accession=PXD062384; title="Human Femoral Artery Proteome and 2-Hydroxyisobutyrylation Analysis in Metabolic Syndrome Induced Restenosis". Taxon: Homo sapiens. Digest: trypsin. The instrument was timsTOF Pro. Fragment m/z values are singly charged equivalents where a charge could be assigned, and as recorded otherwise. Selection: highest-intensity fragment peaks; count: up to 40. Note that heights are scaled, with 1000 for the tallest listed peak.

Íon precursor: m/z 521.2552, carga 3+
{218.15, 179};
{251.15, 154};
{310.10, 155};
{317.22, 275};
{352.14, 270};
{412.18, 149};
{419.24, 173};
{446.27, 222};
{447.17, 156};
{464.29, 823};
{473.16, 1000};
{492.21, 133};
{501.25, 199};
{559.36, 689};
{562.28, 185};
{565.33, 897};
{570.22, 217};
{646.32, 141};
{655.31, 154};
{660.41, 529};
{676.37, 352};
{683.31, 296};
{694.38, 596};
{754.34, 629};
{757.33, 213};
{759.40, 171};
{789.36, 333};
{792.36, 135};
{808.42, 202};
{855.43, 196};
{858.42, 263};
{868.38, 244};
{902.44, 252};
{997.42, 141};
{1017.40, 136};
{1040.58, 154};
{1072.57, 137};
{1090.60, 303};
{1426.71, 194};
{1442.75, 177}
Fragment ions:
m/z 218.15: y(2)
m/z 317.22: y(3)
m/z 464.29: y(4)
m/z 565.33: y(5)
m/z 694.38: y(6)
m/z 808.42: y(7)
m/z 473.16: b(3)
m/z 570.22: b(4)
m/z 683.31: b(5)
m/z 754.34: b(6)
m/z 868.38: b(7)
m/z 997.42: b(8)
m/z 446.27: y(4)-H2O
m/z 676.37: y(6)-H2O
m/z 1072.57: y(10)-NH3
m/z 655.31: a(5)
m/z 251.15: LH internal
m/z 419.24: HPLA internal
m/z 492.21: NETF internal
Best hit: C[Cysteinyl]LHPLANETFVAK
Confidence: very likely, 85%
Mods: cysteinylation on C1
Elemental formula: C68H108N18O20S2
Precursor error: +0.6 ppm
Backbone bonds with an ion: 9 of 12
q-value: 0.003
Protein: Four and a half LIM domains protein 1 (FHL1, Q13642)
Residues: 71-83
Organism: Homo sapiens
Neutral mass: 1560.744 Da
Order not shown by the fragments: C1-H3, A12-K13